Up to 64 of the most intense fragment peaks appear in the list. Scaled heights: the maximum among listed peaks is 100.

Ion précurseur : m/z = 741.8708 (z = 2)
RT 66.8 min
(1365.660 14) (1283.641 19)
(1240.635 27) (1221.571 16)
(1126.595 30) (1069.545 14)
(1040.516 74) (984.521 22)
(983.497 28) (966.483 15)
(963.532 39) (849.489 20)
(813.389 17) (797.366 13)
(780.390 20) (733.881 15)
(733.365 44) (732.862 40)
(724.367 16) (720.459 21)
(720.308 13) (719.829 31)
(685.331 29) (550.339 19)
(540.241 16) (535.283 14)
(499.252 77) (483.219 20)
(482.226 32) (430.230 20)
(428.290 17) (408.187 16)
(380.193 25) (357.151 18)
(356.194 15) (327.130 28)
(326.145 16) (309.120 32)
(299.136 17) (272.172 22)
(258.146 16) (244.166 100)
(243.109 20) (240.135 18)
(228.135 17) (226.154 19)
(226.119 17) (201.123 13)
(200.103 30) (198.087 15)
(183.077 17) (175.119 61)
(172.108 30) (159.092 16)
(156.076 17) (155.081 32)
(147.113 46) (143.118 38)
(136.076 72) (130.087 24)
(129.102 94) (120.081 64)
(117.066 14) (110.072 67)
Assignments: Y immonium (136.08); y(1) (175.12); b(2) (243.11); b(3) (357.15); y(4) (550.34); precursor-H2O 2+ (732.86); precursor-NH3 2+ (733.37); y(7) (849.49); y(8) (963.53); y(9) (1126.60); y(10) (1240.64)
Candidates:
  [Carbamidomethyl]-ANNYNEAVYLVR, more likely than not, 70%
  something else, less likely, 30%

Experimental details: The analysed material came from Homo sapiens. The study examines how H3.3K27M oncohistones drive CREB5/ID1 expression to sustain stem-like states in diffuse intrinsic pontine glioma (DIPG) cells, and how CREB5 works with the chromatin remodeler BRG1. This dataset is an anti-Flag immunoprecipitation mass spectrometry experiment in DIPG cells, comparing a Flag-tagged bait with an empty vector control. Sample conditions: material: cells; extract: anti-Flag immunoprecipitation. Proteins were digested with trypsin. MS instrument: Q Exactive HF | fragmentation: HCD.